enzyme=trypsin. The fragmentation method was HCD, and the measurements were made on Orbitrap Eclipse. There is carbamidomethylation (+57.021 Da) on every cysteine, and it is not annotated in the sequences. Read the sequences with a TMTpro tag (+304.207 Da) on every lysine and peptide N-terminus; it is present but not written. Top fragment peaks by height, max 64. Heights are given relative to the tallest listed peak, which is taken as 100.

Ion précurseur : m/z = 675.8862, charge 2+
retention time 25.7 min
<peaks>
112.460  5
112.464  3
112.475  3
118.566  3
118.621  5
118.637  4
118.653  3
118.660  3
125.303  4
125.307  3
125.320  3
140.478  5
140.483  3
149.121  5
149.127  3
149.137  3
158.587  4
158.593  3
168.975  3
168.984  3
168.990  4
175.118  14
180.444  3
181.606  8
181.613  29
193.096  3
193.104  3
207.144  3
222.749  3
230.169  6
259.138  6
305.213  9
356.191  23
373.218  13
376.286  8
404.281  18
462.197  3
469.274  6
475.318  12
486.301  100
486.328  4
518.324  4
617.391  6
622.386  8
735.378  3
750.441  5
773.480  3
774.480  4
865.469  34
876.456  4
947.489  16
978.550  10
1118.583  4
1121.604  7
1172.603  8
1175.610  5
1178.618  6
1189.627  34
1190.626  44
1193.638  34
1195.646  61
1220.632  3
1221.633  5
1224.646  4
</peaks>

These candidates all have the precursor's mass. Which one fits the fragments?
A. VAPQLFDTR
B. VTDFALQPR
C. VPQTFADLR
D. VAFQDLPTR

D

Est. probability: 0.99
Peak labels: 175.118 (y1), 259.138 (y2-NH3), 305.213 (tag ion), 356.191 (y3-NH3), 373.218 (y3), 376.286 (a1), 404.281 (b1), 462.197 (internal AFQD), 469.274 (y4-NH3), 475.318 (b2), 486.301 (y4), 622.386 (b3), 750.441 (b4), 865.469 (b5), 876.456 (y7), 947.489 (y8), 978.550 (b6)